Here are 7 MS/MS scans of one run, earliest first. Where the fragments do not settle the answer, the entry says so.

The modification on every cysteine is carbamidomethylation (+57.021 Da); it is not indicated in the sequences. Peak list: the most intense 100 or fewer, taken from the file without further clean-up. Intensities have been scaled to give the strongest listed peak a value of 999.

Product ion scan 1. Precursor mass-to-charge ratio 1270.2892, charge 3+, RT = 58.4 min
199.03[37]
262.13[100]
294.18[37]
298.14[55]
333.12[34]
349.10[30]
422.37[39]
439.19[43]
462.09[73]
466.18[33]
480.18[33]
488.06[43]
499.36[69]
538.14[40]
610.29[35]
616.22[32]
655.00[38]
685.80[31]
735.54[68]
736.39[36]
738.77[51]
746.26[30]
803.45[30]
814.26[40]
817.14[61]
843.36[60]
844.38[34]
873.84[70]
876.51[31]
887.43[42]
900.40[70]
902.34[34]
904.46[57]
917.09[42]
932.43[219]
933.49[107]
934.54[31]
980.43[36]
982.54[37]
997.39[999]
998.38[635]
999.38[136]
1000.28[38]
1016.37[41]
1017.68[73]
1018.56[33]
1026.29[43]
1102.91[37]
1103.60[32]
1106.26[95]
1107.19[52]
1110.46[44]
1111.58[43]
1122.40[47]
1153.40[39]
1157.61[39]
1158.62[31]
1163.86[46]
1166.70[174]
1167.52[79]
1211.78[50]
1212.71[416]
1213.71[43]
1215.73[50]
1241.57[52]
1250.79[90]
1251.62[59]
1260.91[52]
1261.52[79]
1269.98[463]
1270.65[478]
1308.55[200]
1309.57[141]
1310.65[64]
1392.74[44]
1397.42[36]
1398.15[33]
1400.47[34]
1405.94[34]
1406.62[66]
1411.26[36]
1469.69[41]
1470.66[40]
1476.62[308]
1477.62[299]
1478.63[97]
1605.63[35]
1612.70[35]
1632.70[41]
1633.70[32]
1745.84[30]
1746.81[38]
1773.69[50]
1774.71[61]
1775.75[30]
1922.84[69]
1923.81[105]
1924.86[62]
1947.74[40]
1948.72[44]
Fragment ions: y(2) 262.13; y(7) 746.26; y(9) 900.40; y(10) 997.39; y(11) 1110.46; y(13) 1308.55; y(15) 1476.62; y(15) 2+ 738.77; y(16) 1605.63; y(18) 2+ 887.43; b(6) 610.29; b(10) 932.43; b(13) 1241.57; b(14) 2+ 685.80; b(15) 1469.69; b(16) 1632.70; b(17) 1745.84; b(23) 2+ 1166.70; b(25) 2+ 1250.79; y(10)-NH3 980.43; y(36)-H2O 3+ 1212.71; a(10) 904.46; b(10) iso1 933.49; y(10) iso1 998.38; y(13) iso1 1309.57; b(15) iso1 1470.66; y(15) iso1 1477.62; b(16) iso1 1633.70; b(17) iso1 1746.81
Proposed peptide: GPTRPTPPGAPPDEVYLSDSPAEPAPTIPGPPSQGDSR picked at isotope +1
Estimated probability: 40%
Not ruled out: none of these, probability 60%

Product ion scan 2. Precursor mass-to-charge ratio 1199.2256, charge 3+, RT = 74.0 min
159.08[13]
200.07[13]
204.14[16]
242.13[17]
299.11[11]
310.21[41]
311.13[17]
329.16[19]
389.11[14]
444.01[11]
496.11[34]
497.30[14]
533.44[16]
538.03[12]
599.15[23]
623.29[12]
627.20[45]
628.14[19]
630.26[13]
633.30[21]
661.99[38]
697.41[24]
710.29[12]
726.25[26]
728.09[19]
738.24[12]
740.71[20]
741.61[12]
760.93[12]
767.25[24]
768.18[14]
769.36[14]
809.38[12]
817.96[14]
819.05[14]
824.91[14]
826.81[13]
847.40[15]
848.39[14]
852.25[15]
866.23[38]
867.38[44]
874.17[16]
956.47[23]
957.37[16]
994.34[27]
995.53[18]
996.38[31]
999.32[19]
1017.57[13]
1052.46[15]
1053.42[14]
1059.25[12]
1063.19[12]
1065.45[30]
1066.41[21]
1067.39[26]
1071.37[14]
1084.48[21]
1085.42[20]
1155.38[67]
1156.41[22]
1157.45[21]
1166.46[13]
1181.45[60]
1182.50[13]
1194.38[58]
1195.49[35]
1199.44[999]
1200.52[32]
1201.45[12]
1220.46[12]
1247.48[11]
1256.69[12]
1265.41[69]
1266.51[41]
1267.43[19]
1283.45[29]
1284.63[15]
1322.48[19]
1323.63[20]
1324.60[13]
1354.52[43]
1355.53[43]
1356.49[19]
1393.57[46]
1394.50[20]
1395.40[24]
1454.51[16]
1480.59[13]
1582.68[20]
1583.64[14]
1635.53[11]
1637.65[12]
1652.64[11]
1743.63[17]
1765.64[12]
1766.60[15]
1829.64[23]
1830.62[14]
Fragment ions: y(2) 310.21; y(3) 496.11; y(4) 627.20; y(5) 726.25; y(7) 956.47; y(8) 1084.48; y(9) 1155.38; y(10) 1283.45; y(11) 1354.52; y(13) 1582.68; y(15) 1829.64; b(7) 767.25; b(8) 866.23; b(9) 994.34; b(10) 1065.45; b(11) 1194.38; b(12) 2+ 633.30; b(13) 1322.48; b(13) 2+ 661.99; b(14) 1393.57; b(14) 2+ 697.41; b(15) 1480.59; b(15) 2+ 740.71; b(17) 1652.64; b(17) 2+ 826.81; b(18) 1765.64; b(21) 2+ 1071.37; b(24) 2+ 1220.46; y(8)-NH3 1067.39; b(17)-H2O 2+ 817.96; a(11) 1166.46; imm. W 159.08; y(3) iso1 497.30; y(4) iso1 628.14; b(7) iso1 768.18; y(7) iso1 957.37; b(9) iso1 995.53; b(11) iso1 1195.49; y(10) iso1 1284.63; y(11) iso1 1355.53; b(14) iso1 1394.50; y(13) iso1 1583.64; b(18) iso1 1766.60; y(15) iso1 1830.62
Proposed peptide: DQVAHSEVQAEAGASATLSCEVAQAQTEVMWYK picked at isotope +1
Estimated probability: 85%
Not ruled out: none of these, probability 15%
Share of listed intensity explained: 35%
Bonds covered: 22 of 32

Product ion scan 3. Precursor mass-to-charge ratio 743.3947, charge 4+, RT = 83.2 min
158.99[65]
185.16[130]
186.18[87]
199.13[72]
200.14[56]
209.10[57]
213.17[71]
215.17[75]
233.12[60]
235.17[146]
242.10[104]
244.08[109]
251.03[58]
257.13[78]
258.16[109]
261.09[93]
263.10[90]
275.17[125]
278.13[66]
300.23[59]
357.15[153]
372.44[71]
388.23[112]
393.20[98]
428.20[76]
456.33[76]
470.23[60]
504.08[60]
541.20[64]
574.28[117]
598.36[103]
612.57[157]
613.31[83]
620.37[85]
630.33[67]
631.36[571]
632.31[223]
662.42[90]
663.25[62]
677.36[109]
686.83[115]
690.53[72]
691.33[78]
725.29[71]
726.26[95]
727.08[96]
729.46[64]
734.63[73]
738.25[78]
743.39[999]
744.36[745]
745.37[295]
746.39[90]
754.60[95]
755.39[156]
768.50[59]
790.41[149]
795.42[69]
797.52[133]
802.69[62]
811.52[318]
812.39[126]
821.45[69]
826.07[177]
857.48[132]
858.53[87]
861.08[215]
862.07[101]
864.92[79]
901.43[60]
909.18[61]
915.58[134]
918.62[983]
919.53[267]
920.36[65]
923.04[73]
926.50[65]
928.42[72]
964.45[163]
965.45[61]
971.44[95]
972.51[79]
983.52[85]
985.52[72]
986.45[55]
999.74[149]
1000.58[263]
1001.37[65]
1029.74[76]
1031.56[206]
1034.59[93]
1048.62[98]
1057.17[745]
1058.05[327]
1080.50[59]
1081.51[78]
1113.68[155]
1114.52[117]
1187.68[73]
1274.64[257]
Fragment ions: y(2) 275.17; y(3) 388.23; y(4) 574.28; y(5) 631.36; y(7) 857.48; y(8) 971.44; y(14) 2+ 795.42; b(5) 2+ 242.10; b(6) 620.37; b(10) 1080.50; b(15) 2+ 811.52; b(16) 2+ 861.08; b(17) 2+ 918.62; b(19) 2+ 1057.17; b(20) 2+ 1113.68; y(2)-H2O 257.13; y(2)-NH3 258.16; y(5)-H2O 613.31; b(13) 2+ or y(6)-H2O 726.26; imm. W 158.99; y(5) iso1 632.31; y(7) iso1 858.53
Proposed peptide: GKPEAHFSLIHYAGIVDYNIIGWLQK picked at isotope +1
Estimated probability: 35%
Not ruled out: GKPEAHFSLIHYAGIVDYN[Deamidated]IIGWLQK, probability 20%; none of these, probability 45%
The extra dalton could be deamidation or an isotope peak.

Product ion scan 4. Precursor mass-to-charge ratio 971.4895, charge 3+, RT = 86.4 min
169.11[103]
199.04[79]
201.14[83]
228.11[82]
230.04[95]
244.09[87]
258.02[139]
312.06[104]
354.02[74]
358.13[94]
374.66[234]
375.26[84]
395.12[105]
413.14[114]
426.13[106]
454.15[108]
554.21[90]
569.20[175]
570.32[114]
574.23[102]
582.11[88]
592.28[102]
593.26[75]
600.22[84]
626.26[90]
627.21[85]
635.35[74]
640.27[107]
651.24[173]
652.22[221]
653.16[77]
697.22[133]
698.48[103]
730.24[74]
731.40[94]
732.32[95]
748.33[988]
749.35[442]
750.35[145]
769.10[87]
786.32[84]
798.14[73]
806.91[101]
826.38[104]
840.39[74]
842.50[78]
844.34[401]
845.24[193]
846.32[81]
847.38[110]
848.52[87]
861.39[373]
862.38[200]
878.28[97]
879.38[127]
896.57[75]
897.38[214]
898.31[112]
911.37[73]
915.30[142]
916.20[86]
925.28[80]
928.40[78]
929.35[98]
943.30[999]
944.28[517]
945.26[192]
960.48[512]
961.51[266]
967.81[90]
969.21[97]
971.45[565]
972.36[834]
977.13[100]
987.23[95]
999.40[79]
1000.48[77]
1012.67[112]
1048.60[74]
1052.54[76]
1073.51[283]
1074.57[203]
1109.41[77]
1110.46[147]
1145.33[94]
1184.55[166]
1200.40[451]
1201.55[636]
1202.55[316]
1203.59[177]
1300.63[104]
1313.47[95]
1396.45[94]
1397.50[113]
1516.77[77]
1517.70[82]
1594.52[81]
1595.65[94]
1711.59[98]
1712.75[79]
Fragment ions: none made
Proposed peptide: no confident match

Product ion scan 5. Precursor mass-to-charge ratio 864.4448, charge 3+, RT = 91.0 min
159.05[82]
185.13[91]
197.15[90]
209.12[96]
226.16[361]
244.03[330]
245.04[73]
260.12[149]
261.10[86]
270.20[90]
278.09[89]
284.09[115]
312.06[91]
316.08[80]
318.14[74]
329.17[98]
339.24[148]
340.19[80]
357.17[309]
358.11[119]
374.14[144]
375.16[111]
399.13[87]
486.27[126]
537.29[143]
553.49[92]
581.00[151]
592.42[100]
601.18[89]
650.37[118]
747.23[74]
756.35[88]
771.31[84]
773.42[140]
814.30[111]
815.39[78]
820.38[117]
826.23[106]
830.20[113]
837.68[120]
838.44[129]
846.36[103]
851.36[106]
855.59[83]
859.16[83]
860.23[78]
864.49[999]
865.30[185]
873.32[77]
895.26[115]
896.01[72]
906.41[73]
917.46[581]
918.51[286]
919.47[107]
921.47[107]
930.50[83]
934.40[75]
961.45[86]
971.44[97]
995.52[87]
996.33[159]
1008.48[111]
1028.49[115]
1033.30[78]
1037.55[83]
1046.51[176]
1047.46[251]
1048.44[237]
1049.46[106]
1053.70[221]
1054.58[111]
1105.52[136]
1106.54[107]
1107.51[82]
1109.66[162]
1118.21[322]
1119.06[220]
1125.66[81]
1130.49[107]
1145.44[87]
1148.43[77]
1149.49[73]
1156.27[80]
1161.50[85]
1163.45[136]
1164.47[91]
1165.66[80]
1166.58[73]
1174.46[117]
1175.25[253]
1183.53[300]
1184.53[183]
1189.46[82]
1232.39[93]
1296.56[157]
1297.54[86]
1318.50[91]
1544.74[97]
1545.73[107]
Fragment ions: y(2) 260.12; y(3) 374.14; y(4) 537.29; y(5) 650.37; y(7) 820.38; y(8) 917.46; y(9) 1046.51; y(10) 1183.53; y(10) 2+ 592.42; y(11) 1296.56; y(13) 1544.74; y(16) 2+ 930.50; y(18) 2+ 1053.70; y(19) 2+ 1118.21; y(20) 2+ 1174.46; b(2) 244.03; b(3) 357.17; b(4) 486.27; b(5) 601.18; b(8) 934.40; b(9) 1047.46; b(10) 1148.43; b(13) 1545.73; b(17) 2+ 971.44; b(19) 2+ 1109.66; b(10)-H2O 1130.49; a(3) 329.17; b(13) 2+ or y(13) 2+ 773.42; y(9)-H2O or b(18) 2+ 1028.49; y(8) iso1 918.51; y(10) iso1 1184.53; y(11) iso1 1297.54
Proposed peptide: DKIEDMAMLTFLHEPAVLYNLK
Estimated probability: 99%
Share of listed intensity explained: 40%
Bonds covered: 17 of 21

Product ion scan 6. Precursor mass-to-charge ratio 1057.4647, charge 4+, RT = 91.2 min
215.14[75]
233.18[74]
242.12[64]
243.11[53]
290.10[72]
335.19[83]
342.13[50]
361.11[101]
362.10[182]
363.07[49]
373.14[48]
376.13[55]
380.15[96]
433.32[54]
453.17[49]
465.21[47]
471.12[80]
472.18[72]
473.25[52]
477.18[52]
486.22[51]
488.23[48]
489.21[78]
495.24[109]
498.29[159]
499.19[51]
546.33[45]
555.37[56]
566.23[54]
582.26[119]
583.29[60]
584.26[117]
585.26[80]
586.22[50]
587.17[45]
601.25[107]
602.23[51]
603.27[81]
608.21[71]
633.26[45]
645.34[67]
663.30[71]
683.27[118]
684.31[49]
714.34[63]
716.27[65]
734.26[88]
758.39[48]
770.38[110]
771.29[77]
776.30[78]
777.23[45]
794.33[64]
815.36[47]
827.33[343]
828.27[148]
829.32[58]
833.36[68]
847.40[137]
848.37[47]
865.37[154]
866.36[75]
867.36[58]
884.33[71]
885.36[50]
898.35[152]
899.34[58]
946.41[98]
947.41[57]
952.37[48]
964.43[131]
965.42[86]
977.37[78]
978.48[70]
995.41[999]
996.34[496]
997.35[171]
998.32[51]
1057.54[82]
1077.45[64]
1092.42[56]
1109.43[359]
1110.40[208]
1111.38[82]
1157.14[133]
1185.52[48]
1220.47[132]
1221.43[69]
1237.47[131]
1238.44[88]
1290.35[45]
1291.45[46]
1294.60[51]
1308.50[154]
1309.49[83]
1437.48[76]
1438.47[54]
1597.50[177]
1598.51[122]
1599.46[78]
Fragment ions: y(3) 335.19; y(4) 495.24; y(5) 582.26; y(6) 683.27; y(6) 2+ 342.13; y(7) 770.38; y(8) 827.33; y(9) 898.35; y(10) 995.41; y(10) 2+ 498.29; y(11) 1109.43; y(12) 1237.47; y(13) 1308.50; y(15) 1597.50; b(2) 233.18; b(3) 380.15; b(5) 608.21; b(7) 794.33; b(8) 865.37; b(9) 964.43; b(10) 1077.45; b(11) 2+ 603.27; b(22) 2+ 1185.52; y(4)-H2O 477.18; y(10)-H2O 977.37; y(11)-NH3 1092.42; y(12)-NH3 1220.47; b(2)-H2O 215.14; b(3)-H2O 362.10; b(7)-H2O 776.30; b(8)-H2O 847.40; b(9)-H2O 946.41; a(4) 465.21; b(3)-H2O iso1 363.07; y(5) iso1 583.29; y(6) iso1 684.31; b(7)-H2O iso1 777.23; y(8) iso1 828.27; b(8)-H2O iso1 848.37; b(8) iso1 866.36; y(9) iso1 899.34; b(9)-H2O iso1 947.41; b(9) iso1 965.42; y(10) iso1 996.34; y(11) iso1 1110.40; y(12)-NH3 iso1 1221.43; y(12) iso1 1238.44; y(13) iso1 1309.49; y(15) iso1 1598.51
Proposed peptide: MTFIDSVAVIQMNN[Deamidated]LSTEDSGDFICEAQNPAGSTSCSTK
Estimated probability: 30%
Not ruled out: MTFIDSVAVIQMN[Deamidated]NLSTEDSGDFICEAQNPAGSTSCSTK, probability 30%; MTFIDSVAVIQMNNLSTEDSGDFICEAQNPAGSTSCSTK picked at isotope +1, probability 15%; MTFIDSVAVIQMNNLSTEDSGDFICEAQN[Deamidated]PAGSTSCSTK, probability 5%; none of these, probability 20%

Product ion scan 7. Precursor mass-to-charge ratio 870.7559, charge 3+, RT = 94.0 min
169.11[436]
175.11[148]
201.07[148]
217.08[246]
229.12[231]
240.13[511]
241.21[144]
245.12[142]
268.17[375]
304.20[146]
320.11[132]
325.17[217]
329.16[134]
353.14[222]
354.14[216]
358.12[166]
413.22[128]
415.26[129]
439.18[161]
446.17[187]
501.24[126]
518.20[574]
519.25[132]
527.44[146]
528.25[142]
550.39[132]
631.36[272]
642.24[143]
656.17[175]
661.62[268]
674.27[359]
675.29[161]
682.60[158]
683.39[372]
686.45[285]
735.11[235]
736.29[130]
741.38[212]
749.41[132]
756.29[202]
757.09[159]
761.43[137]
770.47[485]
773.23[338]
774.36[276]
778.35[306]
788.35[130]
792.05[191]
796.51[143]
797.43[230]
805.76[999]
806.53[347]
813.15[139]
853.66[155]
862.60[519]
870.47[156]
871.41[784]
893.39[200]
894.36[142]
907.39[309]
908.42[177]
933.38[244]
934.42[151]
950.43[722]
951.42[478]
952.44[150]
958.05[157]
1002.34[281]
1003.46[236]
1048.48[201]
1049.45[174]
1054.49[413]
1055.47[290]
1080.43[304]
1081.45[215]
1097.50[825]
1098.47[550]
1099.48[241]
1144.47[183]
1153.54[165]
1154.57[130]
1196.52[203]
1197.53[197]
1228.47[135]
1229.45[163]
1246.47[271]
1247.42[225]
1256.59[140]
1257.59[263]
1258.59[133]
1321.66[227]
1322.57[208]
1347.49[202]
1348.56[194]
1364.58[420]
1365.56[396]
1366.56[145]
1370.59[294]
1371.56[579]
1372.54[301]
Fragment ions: y(1) 175.11; y(2) 304.20; y(4) 518.20; y(5) 631.36; y(6) 778.35; y(7) 893.39; y(8) 950.43; y(9) 1097.50; y(10) 1196.52; y(12) 1364.58; y(15) 2+ 862.60; y(23) 2+ 1256.59; b(2) 229.12; b(3) 358.12; b(6) 674.27; b(7) 773.23; b(10) 1002.34; b(12) 1246.47; y(8)-NH3 933.38; y(9)-NH3 1080.43; b(12)-H2O 1228.47; a(2) 201.07; y(13) 2+ or b(7)-NH3 756.29; y(4) iso1 519.25; b(6) iso1 675.29; y(7) iso1 894.36; y(8)-NH3 iso1 934.42; y(8) iso1 951.42; y(9) iso1 1098.47; b(12) iso1 1247.42; y(12) iso1 1365.56
Proposed peptide: VEESTQVGGDPFPAVFGDFLGR[Deamidated]ER
Estimated probability: 90%
Share of listed intensity explained: 37%
Bonds covered: 17 of 23

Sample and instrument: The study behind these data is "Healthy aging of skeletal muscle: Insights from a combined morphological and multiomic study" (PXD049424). Organism of origin: Homo sapiens. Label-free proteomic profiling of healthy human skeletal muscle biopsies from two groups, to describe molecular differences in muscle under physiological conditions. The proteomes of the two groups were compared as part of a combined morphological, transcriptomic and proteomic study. The sample: material: skeletal muscle biopsy; clinical group: healthy (no neuromuscular disorder); extract: whole tissue protein lysate, tryptic digest. Proteins were proteolysed with trypsin. The measurements used Orbitrap Fusion Lumos as the mass spectrometer and HCD for fragmentation. MS2 resolution: low (0.5 m/z tolerance).